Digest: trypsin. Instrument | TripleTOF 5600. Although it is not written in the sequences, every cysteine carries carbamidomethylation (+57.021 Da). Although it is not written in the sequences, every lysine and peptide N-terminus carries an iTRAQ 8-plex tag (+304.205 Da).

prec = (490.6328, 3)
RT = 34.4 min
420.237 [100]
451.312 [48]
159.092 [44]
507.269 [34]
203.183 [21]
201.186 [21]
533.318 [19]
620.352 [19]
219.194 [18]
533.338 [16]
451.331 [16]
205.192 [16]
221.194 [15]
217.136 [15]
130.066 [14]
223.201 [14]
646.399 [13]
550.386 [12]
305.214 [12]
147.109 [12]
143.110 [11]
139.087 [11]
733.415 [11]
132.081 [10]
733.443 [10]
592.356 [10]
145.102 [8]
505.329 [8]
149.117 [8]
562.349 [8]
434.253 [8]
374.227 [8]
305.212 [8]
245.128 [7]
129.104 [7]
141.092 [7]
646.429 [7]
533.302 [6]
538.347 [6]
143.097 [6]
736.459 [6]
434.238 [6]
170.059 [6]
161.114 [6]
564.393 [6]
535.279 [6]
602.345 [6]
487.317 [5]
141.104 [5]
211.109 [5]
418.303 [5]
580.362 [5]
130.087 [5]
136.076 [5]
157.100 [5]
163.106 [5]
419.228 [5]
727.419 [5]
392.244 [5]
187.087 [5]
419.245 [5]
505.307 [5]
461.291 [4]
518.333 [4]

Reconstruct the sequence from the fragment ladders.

With a charge of 3+, the precursor at m/z 490.6328 amounts to 1468.877 Da as a neutral molecule.

y ions: C-terminus first, starting mass water plus a proton (19.018):
y1 451.312: +432.294 = K(+304.21)
y2 580.362: +129.050 = E
y3 727.419: +147.057 = F
Remainder from the last y ion to MH+: 742.46 = a gap, left open

b ladder, starting at 1.007 for a proton, read from the N-terminus:
b1 420.237: +419.230 = D with the terminal +304.21
b2 533.318: +113.081 = L/I
b3 646.399: +113.081 = L/I

Between the cleavages of b 646.399 and y 727.419, by the precursor mass: 97.07 = P

Assigned peptide DILPFEK, theoretical mass 1468.875 Da. Note that the steps do not separate L from I.

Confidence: 0.99
Labelled peaks: 392.244 (a1) | 420.237 (b1) | 451.312 (y1) | 505.329 (a2) | 533.318 (b2) | 562.349 (y2-H2O) | 580.362 (y2) | 646.399 (b3) | 727.419 (y3)